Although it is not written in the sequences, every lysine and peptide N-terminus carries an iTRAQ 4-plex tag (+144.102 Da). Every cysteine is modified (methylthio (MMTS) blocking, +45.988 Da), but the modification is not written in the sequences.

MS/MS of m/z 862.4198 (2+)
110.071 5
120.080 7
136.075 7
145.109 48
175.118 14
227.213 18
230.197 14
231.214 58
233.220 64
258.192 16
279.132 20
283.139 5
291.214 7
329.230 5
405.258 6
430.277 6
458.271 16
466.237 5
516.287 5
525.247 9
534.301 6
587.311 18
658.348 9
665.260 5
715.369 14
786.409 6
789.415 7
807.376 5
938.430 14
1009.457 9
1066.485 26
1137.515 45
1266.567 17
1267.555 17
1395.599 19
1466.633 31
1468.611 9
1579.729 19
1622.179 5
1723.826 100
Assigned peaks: 145.109 is tag ion, 175.118 is y1, 230.197 is a1, 258.192 is b1, 329.230 is b2, 430.277 is a3, 458.271 is b3, 587.311 is b4, 658.348 is b5, 715.369 is b6, 786.409 is b7, 789.415 is y7, 938.430 is y8, 1009.457 is y9, 1066.485 is y10, 1137.515 is y11, 1266.567 is y12, 1395.599 is y13, 1466.633 is y14, 1723.826 is p
Hits:
#1 IAEEAGACAVMALER - tentative, 50%
#2 LAEEAGACAVMALER - tentative, 50%
Neutral mass: 1722.825 Da

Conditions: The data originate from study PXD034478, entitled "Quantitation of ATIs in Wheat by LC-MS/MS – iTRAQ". Species listed for the study: Triticum aestivum and Triticum turgidum subsp. durum. Flour extracted with 50% 1-propanol/Tris/DTT (total extractable protein), acetone precipitation, trypsin digestion, iTRAQ 4-plex labelling, high-pH RP fractionation into 12 fractions, nanoLC on PepMap C18 with Q Exactive HF DDA. Sample conditions: material: wholemeal flour (grain); extract: total extractable protein (50% 1-propanol, Tris-HCl, DTT), tryptic peptides; itraq mix: control cultivar (114, 116) and ATI-silenced line (115, 117). enzyme=trypsin. Acquisition was done on Q Exactive HF.